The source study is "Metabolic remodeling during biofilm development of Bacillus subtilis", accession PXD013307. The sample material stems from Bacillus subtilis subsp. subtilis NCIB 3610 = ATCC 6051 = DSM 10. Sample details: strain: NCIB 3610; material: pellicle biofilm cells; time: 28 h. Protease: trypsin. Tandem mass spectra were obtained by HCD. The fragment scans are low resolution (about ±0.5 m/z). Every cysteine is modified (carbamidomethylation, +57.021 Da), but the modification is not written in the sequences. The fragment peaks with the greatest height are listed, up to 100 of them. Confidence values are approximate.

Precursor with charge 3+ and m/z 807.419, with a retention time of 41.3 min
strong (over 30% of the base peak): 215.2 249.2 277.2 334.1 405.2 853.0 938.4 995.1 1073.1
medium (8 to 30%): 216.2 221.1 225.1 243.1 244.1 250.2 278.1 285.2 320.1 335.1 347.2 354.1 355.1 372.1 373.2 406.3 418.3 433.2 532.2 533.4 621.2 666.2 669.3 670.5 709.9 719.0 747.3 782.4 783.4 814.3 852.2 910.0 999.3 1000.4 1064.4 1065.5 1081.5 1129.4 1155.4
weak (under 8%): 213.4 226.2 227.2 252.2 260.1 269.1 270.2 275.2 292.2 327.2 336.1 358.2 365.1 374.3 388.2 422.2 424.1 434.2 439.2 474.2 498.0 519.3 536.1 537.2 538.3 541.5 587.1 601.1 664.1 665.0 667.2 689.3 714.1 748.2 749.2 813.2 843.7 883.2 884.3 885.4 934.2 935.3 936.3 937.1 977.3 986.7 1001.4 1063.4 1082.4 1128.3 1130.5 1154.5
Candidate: LYGVIGNPIGHSMSPDIHNASLK
Chance of being right: 99%
Not ruled out: none
Mods: none | Elemental formula: C107H170N30O32S | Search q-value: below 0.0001 | Protein match: Shikimate dehydrogenase (NADP(+)) (aroE, P54374) | Residues: 4-26 | Species: Bacillus subtilis | Order not shown by the fragments: L1-Y2, G6-P8, H11-M13, S14-D16, L22-K23
Ion assignments:
ion	m/z
y2-NH3	243.1
a2	249.2
y2	260.1
b2	277.2
b3	334.1
y3	347.2
y11^3 or a4	405.2
y4	418.3
b4	433.2
b4 iso1	434.2
y5	532.2
y6	669.3
y13^2	719.0
y14^2	747.3
y7	782.4
b8	814.3
y18^2	938.4
y10	1081.5
y10 iso1	1082.4